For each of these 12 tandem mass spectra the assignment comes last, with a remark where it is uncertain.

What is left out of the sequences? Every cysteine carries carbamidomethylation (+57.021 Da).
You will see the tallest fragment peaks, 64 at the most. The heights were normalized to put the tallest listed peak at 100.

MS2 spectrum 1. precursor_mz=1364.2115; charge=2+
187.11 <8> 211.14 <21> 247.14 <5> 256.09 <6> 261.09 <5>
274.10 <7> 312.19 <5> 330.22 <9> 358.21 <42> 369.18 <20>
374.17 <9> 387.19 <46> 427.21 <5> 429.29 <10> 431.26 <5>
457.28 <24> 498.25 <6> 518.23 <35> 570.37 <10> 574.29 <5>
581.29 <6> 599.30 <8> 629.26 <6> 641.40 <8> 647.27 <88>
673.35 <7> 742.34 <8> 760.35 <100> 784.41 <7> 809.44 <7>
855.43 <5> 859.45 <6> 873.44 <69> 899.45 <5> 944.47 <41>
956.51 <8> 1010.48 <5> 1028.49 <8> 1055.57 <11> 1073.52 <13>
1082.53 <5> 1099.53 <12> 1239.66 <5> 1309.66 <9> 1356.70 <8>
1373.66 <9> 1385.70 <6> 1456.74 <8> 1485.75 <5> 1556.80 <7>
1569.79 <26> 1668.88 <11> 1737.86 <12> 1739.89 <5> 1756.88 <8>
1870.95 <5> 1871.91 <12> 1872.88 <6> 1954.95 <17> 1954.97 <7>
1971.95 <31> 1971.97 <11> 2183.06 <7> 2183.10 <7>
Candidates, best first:
#1 [Formyl]-SGTIMELLAEDGKPVSVDTPLFVIAP: probable
Precursor error: -0.1 ppm | Share of listed intensity explained: 71% | Bonds covered: 12 of 25
Ions assigned: 187.11 -> y2, 274.10 -> b3, 387.19 -> b4, 518.23 -> b5, 647.27 -> b6, 760.35 -> b7, 873.44 -> b8, 944.47 -> b9, 1073.52 -> b10, 1373.66 -> b13, 1569.79 -> b15, 1971.95 -> b19, 256.09 -> b3-H2O, 369.18 -> b4-H2O, 629.26 -> b6-H2O, 742.34 -> b7-H2O, 855.43 -> b8-H2O, 1737.86 -> b17-H2O, 211.14 -> int PL, 247.14 -> int FV, 261.09 -> int ME, 312.19 -> int TPL, 358.21 -> int PLF, 374.17 -> int IME, 431.26 -> int FVIA, 457.28 -> int PLFV, 498.25 -> int PVSVD, 599.30 -> int PVSVDT, 641.40 -> int PLFVIA

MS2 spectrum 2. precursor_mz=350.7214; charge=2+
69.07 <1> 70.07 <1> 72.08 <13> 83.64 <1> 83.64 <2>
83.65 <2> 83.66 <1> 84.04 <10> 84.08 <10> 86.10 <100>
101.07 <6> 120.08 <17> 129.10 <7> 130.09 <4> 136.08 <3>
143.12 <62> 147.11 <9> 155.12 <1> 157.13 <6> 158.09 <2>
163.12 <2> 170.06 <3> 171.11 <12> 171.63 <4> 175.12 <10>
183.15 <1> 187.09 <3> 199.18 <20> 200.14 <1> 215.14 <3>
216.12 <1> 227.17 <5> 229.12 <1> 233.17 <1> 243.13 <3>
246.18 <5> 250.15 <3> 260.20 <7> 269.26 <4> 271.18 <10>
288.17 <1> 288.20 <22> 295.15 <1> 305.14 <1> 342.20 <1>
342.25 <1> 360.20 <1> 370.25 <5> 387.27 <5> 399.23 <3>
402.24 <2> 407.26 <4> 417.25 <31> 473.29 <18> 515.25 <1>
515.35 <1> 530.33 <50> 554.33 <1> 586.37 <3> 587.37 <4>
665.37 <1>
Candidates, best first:
#1 GLLGK[Formyl]GK: favoured
Ions assigned: 147.11 -> y1, 417.25 -> y4, 530.33 -> y5, 171.11 -> b2, 554.33 -> b6, 129.10 -> y1-H2O, 130.09 -> y1-NH3, 399.23 -> y4-H2O, 143.12 -> a2, 199.18 -> int LL-CO, 227.17 -> int LL, 84.08 -> K-NH3 immonium, 86.10 -> L/I immonium

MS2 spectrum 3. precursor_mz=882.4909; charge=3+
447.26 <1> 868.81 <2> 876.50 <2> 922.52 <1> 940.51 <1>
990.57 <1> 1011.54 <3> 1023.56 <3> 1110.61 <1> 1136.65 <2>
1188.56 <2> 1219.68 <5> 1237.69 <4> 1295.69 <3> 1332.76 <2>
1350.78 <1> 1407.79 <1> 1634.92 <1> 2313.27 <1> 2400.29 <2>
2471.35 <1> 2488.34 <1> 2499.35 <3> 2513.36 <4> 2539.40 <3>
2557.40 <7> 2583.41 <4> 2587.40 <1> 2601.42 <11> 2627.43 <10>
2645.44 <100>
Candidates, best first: not identified

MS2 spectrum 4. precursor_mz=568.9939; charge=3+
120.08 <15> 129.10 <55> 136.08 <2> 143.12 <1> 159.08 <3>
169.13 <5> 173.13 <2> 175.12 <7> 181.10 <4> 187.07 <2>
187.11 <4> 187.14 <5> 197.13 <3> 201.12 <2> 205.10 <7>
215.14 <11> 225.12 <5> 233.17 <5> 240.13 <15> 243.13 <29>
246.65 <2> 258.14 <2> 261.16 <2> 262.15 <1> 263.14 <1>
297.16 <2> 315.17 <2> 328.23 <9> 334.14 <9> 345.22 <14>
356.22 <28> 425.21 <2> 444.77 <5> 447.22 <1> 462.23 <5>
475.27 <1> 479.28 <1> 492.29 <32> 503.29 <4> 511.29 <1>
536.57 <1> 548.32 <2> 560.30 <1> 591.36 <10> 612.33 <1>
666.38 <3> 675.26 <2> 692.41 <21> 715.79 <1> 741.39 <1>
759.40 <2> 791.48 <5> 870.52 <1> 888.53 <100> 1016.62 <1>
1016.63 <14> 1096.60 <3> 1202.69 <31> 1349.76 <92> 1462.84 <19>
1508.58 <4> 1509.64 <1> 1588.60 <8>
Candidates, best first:
#1 [Formyl]-TLLFGEKPVTVFGIR: favoured
#2 T[Formyl]LLFGEKPVTVFGIR: outside chance
The site of the modification is ambiguous.
Ions assigned for the leading candidate: 175.12 -> y1, 345.22 -> y3, 492.29 -> y4, 246.65 -> y4++, 591.36 -> y5, 692.41 -> y6, 791.48 -> y7, 888.53 -> y8, 444.77 -> y8++, 1016.63 -> y9, 1202.69 -> y11, 1349.76 -> y12, 1462.84 -> y13, 243.13 -> b2, 356.22 -> b3, 503.29 -> b4, 560.30 -> b5, 475.27 -> y4-NH3, 870.52 -> y8-H2O, 666.38 -> y12-H2O++, 225.12 -> b2-H2O, 1096.60 -> b10-H2O, 215.14 -> a2, 328.23 -> a3, 159.08 -> int GE-CO, 169.13 -> int PV-CO, 173.13 -> int VT-CO, 187.07 -> int GE, 197.13 -> int PV, 201.12 -> int VT, 205.10 -> int FG, 233.17 -> int LF-CO, 240.13 -> int EK-H2O, 258.14 -> int EK, 261.16 -> int LF, 297.16 -> int GEK-H2O, 315.17 -> int GEK, 334.14 -> int FGE, 447.22 -> int LFGE, 462.23 -> int FGEK, 120.08 -> F immonium

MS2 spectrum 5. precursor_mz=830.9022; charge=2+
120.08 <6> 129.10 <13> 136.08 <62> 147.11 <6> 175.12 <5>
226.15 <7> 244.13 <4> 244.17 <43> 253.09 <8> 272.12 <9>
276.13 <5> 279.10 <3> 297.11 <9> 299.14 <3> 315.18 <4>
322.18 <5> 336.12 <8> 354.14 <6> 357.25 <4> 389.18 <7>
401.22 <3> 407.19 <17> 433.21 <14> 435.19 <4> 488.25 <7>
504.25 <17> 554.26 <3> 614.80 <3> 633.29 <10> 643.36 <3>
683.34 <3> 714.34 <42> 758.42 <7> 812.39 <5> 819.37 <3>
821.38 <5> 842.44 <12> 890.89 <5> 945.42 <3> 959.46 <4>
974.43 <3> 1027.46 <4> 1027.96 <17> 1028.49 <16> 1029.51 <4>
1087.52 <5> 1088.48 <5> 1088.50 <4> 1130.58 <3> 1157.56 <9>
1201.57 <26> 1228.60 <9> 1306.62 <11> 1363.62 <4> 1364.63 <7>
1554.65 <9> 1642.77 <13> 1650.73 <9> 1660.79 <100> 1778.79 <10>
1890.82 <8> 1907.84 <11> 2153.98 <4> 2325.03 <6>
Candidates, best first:
#1 [Formyl]-LYQAEWKPESPER: probable
Precursor error: +0.3 ppm | Share of listed intensity explained: 44% | Bonds covered: 8 of 12
Ions assigned: 175.12 -> y1, 401.22 -> y3, 488.25 -> y4, 714.34 -> y6, 842.44 -> y7, 1157.56 -> y9, 1228.60 -> y10, 614.80 -> y10++, 433.21 -> b3, 504.25 -> b4, 633.29 -> b5, 819.37 -> b6, 1660.79 -> prec, 136.08 -> Y immonium

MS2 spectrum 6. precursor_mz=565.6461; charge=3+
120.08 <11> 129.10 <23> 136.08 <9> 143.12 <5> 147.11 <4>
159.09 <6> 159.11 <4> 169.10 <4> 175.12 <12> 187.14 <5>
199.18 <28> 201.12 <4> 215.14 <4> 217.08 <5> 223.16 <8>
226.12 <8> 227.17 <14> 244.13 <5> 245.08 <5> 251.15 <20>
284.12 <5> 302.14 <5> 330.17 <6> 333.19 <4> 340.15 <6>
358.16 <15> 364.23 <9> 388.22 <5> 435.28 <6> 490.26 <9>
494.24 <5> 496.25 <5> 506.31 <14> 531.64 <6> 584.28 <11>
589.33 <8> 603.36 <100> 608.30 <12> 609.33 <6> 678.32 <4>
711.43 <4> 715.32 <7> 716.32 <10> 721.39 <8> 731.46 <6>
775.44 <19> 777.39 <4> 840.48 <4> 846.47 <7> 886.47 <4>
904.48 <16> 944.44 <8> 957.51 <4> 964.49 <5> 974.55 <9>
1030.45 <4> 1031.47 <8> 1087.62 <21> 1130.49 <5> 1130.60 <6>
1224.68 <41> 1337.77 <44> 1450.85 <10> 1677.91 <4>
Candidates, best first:
#1 [Formyl]-DTILHIQDKPALFR: favoured
#2 DT[Formyl]ILHIQDKPALFR: outside chance
The site of the modification is ambiguous.
Ions assigned for the leading candidate: 175.12 -> y1, 435.28 -> y3, 506.31 -> y4, 603.36 -> y5, 731.46 -> y6, 974.55 -> y8, 1087.62 -> y9, 1224.68 -> y10, 1337.77 -> y11, 1450.85 -> y12, 245.08 -> b2, 358.16 -> b3, 608.30 -> b5, 721.39 -> b6, 964.49 -> b8, 957.51 -> y8-NH3, 340.15 -> b3-H2O, 217.08 -> a2, 330.17 -> a3, 169.10 -> int PA, 187.14 -> int TI-CO, 199.18 -> int IL-CO, 215.14 -> int TI, 223.16 -> int LH-CO, 227.17 -> int IL, 244.13 -> int DK, 251.15 -> int LH, 364.23 -> int ILH, 494.24 -> int HIQD, 120.08 -> F immonium

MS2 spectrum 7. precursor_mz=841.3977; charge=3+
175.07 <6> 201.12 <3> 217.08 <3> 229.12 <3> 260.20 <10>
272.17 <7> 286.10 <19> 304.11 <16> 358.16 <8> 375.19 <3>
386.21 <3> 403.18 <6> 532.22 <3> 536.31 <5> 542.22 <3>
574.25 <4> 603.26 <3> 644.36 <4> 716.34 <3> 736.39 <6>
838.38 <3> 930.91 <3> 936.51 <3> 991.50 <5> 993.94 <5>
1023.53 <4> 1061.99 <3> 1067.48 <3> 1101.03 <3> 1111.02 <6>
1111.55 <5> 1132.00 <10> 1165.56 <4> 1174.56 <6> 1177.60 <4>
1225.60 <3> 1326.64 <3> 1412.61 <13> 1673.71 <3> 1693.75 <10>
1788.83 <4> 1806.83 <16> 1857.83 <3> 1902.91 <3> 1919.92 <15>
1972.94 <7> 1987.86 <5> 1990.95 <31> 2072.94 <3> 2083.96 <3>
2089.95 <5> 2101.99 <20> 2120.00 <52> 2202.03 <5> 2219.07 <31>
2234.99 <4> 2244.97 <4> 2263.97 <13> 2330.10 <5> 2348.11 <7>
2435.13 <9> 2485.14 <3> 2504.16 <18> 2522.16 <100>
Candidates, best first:
#1 SSEVEALISEITDSSSIAEFELK plus a potassium ion in place of a proton (+37.956 Da), site not determined: probable
Ions assigned: 260.20 -> y2, 536.31 -> y4, 736.39 -> y6, 936.51 -> y8, 1023.53 -> y9, 1225.60 -> y11, 1326.64 -> y12, 1693.75 -> y15, 1806.83 -> y16, 1919.92 -> y17, 1990.95 -> y18, 2120.00 -> y19, 2219.07 -> y20, 2348.11 -> y21, 1174.56 -> y21++, 2435.13 -> y22, 175.07 -> b2, 304.11 -> b3, 403.18 -> b4, 532.22 -> b5, 603.26 -> b6, 716.34 -> b7, 1412.61 -> b13, 1673.71 -> b16, 1857.83 -> b18, 838.38 -> y15-H2O++, 1788.83 -> y16-H2O, 1902.91 -> y17-NH3, 1972.94 -> y18-H2O, 2101.99 -> y19-H2O, 2202.03 -> y20-NH3, 1101.03 -> y20-H2O++, 2330.10 -> y21-H2O, 1165.56 -> y21-H2O++, 286.10 -> b3-H2O, 2244.97 -> b21-H2O, 375.19 -> a4, 2522.16 -> prec, 201.12 -> int IS, 217.08 -> int SE, 229.12 -> int EV, 358.16 -> int EVE

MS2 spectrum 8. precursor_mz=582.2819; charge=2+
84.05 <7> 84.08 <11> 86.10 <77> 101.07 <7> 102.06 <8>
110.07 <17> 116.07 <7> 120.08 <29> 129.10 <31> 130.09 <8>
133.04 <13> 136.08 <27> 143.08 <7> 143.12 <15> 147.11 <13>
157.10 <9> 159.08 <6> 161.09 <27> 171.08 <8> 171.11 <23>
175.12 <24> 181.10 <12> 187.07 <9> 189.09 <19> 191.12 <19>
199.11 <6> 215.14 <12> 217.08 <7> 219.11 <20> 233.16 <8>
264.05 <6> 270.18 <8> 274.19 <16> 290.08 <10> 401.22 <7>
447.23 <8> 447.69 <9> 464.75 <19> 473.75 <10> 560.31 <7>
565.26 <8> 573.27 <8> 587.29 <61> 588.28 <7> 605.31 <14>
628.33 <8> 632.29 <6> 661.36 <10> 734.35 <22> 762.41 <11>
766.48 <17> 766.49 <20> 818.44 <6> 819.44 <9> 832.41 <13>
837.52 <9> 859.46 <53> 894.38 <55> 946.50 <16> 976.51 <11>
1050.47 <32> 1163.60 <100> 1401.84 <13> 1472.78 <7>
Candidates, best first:
#1 LGVCEW[Oxidation]EVR: favoured
Ions assigned: 175.12 -> y1, 274.19 -> y2, 605.31 -> y4, 734.35 -> y5, 894.38 -> y6, 447.69 -> y6++, 1050.47 -> y8, 171.11 -> b2, 270.18 -> b3, 587.29 -> y4-H2O, 588.28 -> y4-NH3, 143.12 -> a2, 573.27 -> prec-H2O++, 84.05 -> E-H2O immonium, 86.10 -> L/I immonium, 102.06 -> E immonium, 133.04 -> C(cam) immonium

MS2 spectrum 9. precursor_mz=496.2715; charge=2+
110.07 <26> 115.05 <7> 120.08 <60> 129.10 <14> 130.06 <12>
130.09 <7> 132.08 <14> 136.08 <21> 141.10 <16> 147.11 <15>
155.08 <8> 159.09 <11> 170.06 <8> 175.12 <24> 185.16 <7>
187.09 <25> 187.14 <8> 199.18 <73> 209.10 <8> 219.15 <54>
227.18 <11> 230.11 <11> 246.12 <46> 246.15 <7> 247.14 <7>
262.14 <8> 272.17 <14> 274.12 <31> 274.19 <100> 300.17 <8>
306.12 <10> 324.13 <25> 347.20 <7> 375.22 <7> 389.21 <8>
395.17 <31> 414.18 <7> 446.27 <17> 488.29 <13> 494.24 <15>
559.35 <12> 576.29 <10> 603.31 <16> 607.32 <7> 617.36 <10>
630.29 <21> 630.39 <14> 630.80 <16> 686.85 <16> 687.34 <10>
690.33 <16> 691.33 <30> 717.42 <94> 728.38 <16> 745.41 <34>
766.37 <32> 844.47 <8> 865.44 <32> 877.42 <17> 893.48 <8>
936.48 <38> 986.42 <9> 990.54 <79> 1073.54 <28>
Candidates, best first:
#1 SWSAIVTAR via the M+1 peak: secure
Share of listed intensity explained: 25% | Bonds covered: 7 of 8 | Protein: At5g10830 (At5g10830, Q9LEV6) | Protein positions: 212-220 | Taxon: Arabidopsis thaliana
Ions assigned: 175.12 -> y1, 246.15 -> y2, 347.20 -> y3, 446.27 -> y4, 559.35 -> y5, 630.39 -> y6, 717.42 -> y7, 274.12 -> b2, 414.18 -> b4-H2O, 246.12 -> a2, 990.54 -> prec, 159.09 -> W immonium

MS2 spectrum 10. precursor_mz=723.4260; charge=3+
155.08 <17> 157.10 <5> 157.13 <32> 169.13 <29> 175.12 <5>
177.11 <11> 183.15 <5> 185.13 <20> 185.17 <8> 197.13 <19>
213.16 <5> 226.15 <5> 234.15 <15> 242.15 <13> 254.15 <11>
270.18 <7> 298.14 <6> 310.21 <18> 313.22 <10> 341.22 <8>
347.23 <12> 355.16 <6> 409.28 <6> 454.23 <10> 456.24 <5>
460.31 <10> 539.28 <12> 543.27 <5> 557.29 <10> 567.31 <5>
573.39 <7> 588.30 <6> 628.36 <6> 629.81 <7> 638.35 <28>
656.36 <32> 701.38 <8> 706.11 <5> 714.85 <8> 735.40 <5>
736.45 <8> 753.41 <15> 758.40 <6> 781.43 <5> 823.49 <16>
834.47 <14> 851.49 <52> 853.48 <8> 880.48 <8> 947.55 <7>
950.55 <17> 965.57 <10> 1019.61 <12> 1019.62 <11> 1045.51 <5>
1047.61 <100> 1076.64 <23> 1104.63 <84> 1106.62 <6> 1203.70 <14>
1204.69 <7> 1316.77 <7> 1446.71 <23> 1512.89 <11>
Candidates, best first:
#1 ALGVDTVPVLVGPVS[Formyl]YLLLSK: probable
Precursor error: +2.7 ppm | Share of listed intensity explained: 76% | Bonds covered: 18 of 20
Ions assigned: 234.15 -> y2, 347.23 -> y3, 460.31 -> y4, 573.39 -> y5, 736.45 -> y6, 851.49 -> y7, 950.55 -> y8, 1047.61 -> y9, 1104.63 -> y10, 1203.70 -> y11, 1316.77 -> y12, 1512.89 -> y14, 185.13 -> b2, 242.15 -> b3, 341.22 -> b4, 456.24 -> b5, 557.29 -> b6, 656.36 -> b7, 753.41 -> b8, 965.57 -> b10, 539.28 -> b6-H2O, 638.35 -> b7-H2O, 735.40 -> b8-H2O, 834.47 -> b9-H2O, 947.55 -> b10-H2O, 157.13 -> a2, 313.22 -> a4, 155.08 -> int GP, 157.10 -> int GV, 169.13 -> int VP-CO, 185.17 -> int VL-CO, 197.13 -> int VP, 213.16 -> int VL, 254.15 -> int VGP, 270.18 -> int LGV, 310.21 -> int PVL, 409.28 -> int VPVL, 588.30 -> int PVS[Formyl]YL

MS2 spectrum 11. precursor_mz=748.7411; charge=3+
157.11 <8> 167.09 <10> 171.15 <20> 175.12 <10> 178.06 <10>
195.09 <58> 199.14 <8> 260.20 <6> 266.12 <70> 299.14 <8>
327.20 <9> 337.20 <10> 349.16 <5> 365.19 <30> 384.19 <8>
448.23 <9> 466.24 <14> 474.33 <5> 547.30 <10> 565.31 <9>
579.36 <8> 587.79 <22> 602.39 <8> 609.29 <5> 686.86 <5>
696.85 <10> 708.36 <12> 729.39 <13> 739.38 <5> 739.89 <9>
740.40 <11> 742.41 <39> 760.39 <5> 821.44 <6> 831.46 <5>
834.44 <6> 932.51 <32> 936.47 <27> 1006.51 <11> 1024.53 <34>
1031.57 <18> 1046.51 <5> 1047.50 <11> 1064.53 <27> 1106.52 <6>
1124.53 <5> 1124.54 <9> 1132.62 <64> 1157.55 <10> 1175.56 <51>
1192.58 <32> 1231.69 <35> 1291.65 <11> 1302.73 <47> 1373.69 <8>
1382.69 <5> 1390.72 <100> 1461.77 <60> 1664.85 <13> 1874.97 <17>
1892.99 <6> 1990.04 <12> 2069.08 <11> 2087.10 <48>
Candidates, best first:
#1 RPPPQPSPSIGSGYSRPLPPR via the M+1 peak: secure
Share of listed intensity explained: 16% | Bonds covered: 10 of 20 | Protein: Protein ELC-like (ELCL, Q9FFY6) | Protein positions: 163-183 | Taxon: Arabidopsis thaliana
Ions assigned: 175.12 -> y1, 579.36 -> y5, 565.31 -> y10++, 742.41 -> y14++, 834.44 -> y16++, 1892.99 -> y18, 1990.04 -> y19, 2087.10 -> y20, 337.20 -> b6++, 1664.85 -> b16, 1874.97 -> b18, 2069.08 -> b20, 157.11 -> y1-H2O

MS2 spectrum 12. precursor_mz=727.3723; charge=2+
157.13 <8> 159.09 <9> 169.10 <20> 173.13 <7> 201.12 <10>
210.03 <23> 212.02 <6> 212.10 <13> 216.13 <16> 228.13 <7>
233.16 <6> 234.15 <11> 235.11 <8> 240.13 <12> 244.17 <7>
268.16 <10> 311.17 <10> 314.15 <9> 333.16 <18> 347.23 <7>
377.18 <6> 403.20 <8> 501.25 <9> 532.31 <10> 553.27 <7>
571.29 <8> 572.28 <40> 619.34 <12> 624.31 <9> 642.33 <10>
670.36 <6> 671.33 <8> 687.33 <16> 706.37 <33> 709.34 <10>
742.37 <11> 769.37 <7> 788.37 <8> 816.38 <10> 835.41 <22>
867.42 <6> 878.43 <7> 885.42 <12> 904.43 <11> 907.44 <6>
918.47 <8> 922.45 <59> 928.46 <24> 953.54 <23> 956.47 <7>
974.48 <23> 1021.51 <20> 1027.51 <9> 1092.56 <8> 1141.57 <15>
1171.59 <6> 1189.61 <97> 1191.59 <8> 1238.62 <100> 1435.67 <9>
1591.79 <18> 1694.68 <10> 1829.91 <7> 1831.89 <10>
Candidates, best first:
#1 SKPNVWAYFS[Formyl]VK: uncertain
Ions assigned: 671.33 -> y5, 742.37 -> y6, 928.46 -> y7, 1027.51 -> y8, 1141.57 -> y9, 571.29 -> y9++, 1238.62 -> y10, 216.13 -> b2, 311.17 -> int PNV, 159.09 -> W immonium

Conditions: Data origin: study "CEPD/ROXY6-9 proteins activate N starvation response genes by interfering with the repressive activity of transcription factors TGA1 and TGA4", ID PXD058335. Sample source (organism): Arabidopsis thaliana. Proximity labeling (TurboID) was used to identify proteins near the glutaredoxin-like protein ROXY9/CEPD in Arabidopsis roots, to understand how CEPDs activate nitrogen starvation response genes through TGA1/TGA4 transcription factors. Roots from UBQ10:HA2-TurboID-ROXY9 lines (cepd quadruple mutant background) and a UBQ10:HA2-TurboID control line, grown under full-nutrition or full-to-low nitrogen transfer regimes, were biotin-labeled in 4 independent experiments. Digestion: trypsin. The peptides were measured on Q Exactive HF. These are deconvoluted peaks, so an ion of higher charge, the precursor included, can appear at its 1+ m/z.